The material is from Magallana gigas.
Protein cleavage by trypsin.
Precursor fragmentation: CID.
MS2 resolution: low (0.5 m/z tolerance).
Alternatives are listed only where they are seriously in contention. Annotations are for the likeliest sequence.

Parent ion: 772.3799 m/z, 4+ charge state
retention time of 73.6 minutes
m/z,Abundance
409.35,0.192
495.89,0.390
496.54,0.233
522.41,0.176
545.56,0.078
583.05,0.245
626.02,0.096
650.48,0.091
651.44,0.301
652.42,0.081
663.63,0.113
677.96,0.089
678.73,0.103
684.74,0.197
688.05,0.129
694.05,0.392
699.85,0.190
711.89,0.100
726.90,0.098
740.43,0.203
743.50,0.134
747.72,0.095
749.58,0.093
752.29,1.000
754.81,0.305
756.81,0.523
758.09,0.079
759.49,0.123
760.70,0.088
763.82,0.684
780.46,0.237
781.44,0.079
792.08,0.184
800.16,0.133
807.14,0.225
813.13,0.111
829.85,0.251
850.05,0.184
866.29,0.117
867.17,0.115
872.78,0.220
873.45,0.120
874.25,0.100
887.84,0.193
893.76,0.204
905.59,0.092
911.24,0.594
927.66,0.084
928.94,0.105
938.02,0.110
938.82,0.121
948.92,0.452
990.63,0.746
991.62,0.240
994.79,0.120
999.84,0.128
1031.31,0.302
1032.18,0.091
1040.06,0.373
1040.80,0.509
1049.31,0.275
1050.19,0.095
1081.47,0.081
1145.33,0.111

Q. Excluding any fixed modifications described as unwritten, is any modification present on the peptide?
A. Yes, specifically oxidation on M12.

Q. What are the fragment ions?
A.
y8+: 990.63
y22+++: 911.24
y23+++: 948.92
b17-H2O++: 1040.06
y5+: 651.44
b17++: 1049.31
y8+ 13C: 991.62
y6+: 780.46
b22+++ or y7+: 893.76
y3+: 409.35
y4+: 522.41
y13++: 800.16
b16++: 999.84
y14++: 873.45
y16++: 994.79
b19-H2O++: 1145.33
y15++: 938.02
y5+ 13C: 652.42
y6+ 13C: 781.44
y9++: 545.56

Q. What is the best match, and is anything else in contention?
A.
  ENLDELKQELEM(+15.99)DEHKVPIEELYAR 0.99

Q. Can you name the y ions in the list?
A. y3, y4, y5, y6, y8, y9, y13, y14, y15, y16, y22 and y23.

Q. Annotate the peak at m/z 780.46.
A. m/z 780.46 is due to y6+, that is, the last 6 residues (EELYAR), charge 1+.

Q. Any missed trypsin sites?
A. Missed sites: 2, after K7 and K16.

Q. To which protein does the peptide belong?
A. Sodium/potassium-transporting ATPase subunit alpha (CGI_10005591, K1R0L4), residues 74 to 98; it is shared, with other genes numbering 2.